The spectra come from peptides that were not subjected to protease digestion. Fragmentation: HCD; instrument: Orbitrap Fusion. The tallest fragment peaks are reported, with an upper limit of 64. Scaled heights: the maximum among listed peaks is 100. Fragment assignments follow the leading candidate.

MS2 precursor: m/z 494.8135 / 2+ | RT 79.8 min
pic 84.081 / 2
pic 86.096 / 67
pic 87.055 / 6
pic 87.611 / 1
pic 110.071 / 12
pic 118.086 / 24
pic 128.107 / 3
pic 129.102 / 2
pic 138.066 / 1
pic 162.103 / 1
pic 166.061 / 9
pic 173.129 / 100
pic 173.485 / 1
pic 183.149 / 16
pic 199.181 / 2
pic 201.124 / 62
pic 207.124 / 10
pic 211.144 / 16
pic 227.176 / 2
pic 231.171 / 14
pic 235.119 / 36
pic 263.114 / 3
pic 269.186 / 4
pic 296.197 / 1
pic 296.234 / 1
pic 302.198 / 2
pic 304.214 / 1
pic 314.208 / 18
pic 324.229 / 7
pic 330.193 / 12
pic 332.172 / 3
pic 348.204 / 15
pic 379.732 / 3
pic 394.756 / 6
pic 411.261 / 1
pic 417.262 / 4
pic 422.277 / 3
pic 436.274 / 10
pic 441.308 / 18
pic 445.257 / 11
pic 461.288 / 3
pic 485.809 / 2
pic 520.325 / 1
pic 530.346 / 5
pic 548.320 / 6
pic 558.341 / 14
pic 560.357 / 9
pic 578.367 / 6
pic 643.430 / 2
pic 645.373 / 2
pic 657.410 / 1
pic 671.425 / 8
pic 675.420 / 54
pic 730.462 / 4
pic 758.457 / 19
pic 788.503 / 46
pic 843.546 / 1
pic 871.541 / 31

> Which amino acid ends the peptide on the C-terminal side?
The residue is valine (V).

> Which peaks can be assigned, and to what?
L/I immonium at 86.096, H immonium at 110.071, y1 at 118.086, a2 at 173.129, internal-LP-28 at 183.149, internal-LL-28 at 199.181, b2 at 201.124, internal-PH-28 at 207.124, internal-LP at 211.144, internal-LL at 227.176, y2 at 231.171, internal-PH at 235.119, b3-18 at 296.197, b3 at 314.208, internal-LLP at 324.229, internal-PHP at 332.172, internal-LPH at 348.204, b7^2 at 379.732, y7^2 at 394.756, b4 at 411.261, b8^2 at 436.274, y4 at 441.308, internal-LPHP at 445.257, internal-LLPH at 461.288, prec-18^2 at 485.809, a5 at 520.325, b5 at 548.320, internal-PHPII at 558.341, y5 at 578.367, b6 at 645.373, y6 at 675.420, a7 at 730.462, b7 at 758.457, y7 at 788.503, a8 at 843.546, b8 at 871.541

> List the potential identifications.
SLLPHPIIV (99%)

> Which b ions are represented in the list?
b2, b3, b4, b5, b6, b7 and b8.

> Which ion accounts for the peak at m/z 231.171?
The annotation at m/z 231.171 is y2, which stands for the last 2 residues (IV), charge 1+.

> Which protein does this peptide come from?
TBC1 domain family member 8 (TBC1D8, O95759), residues 356 to 364.

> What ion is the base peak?
m/z 173.129 is due to a2, that is, the first 2 residues (SL), charge 1+, minus CO.